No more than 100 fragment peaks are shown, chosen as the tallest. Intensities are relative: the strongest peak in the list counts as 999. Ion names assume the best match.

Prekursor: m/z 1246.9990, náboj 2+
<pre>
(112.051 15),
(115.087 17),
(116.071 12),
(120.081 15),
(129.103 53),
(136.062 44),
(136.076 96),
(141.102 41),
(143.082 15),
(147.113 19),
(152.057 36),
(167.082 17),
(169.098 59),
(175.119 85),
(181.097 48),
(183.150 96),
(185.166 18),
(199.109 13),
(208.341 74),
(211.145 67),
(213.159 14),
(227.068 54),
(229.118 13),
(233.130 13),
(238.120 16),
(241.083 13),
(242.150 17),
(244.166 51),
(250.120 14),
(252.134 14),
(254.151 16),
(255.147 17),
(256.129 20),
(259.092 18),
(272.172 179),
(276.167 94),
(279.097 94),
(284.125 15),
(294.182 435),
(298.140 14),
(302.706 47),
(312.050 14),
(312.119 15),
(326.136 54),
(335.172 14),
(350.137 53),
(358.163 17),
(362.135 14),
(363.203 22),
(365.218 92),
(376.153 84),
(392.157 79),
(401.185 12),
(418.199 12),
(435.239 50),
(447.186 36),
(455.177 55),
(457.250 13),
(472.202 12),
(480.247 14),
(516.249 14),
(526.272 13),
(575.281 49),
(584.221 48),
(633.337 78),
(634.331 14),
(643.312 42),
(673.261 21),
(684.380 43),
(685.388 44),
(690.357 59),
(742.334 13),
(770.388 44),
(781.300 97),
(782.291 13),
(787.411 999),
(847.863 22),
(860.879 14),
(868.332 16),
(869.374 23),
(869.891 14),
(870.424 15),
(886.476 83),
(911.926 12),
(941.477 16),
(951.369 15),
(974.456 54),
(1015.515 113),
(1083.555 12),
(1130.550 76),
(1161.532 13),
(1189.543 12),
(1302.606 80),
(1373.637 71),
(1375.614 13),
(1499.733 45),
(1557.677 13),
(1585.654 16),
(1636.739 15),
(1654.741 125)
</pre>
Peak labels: 175.119 is y1 +R, 272.172 is y2 +P, 435.239 is y3 +Y, 633.337 is y5 +PT, 690.357 is y6 +G, 787.411 is y7 +P, 886.476 is y8 +V, 1015.515 is y9 +E, 1130.550 is y10 +D, 1302.606 is y12 +GD, 1373.637 is y13 +A, 279.097 is b2 +YD, 350.137 is b3 +A, 447.186 is b4 +P, 255.147 is y2-NH3, 770.388 is y7-NH3, 1557.677 is y15-H3PO4, 1654.741 is y16-H3PO4, 643.312 is b6-H3PO4, 141.102 is internal AP-CO, 169.098 is internal AP, 181.097 is internal PT-H2O, 183.150 is internal PL-CO, 199.109 is internal PT, 211.145 is internal PL, 229.118 is internal EV, 238.120 is internal GPT-H2O, 252.134 is internal PGP, 254.151 is internal VPG, 256.129 is internal GPT, 284.125 is internal DAP, 392.157 is internal PLT(ph), 516.249 is internal PGPTY, 136.076 is imm(Y)
Top hit: YDAPLT(ph)PS(ph)DAGDDEVPGPTYPR, probability 99%
Mods: phosphorylation on T6 and phosphorylation on S8
Chemical formula: C102H151N25O44P2
Theoretical neutral mass: 2491.9822 Da
Precursor error: +0.5 ppm
Share of listed intensity explained: 56%
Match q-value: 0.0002
Order taken from the database: Y1-D2, L5-D9, G11-D12, P18-T19

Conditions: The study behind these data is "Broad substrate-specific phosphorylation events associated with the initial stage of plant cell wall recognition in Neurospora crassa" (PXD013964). Material from Neurospora crassa was analysed. Conditions of this sample: strain: FGSC 2489; genotype: wild type; medium: Vogel's salts, pre-grown on 2% sucrose; treatment: glucomannodextrins; dose: 2 mM; time: 2 minute; extract: IMAC phosphopeptide enrichment. The proteins were cleaved with trypsin. Which instrument? Q Exactive.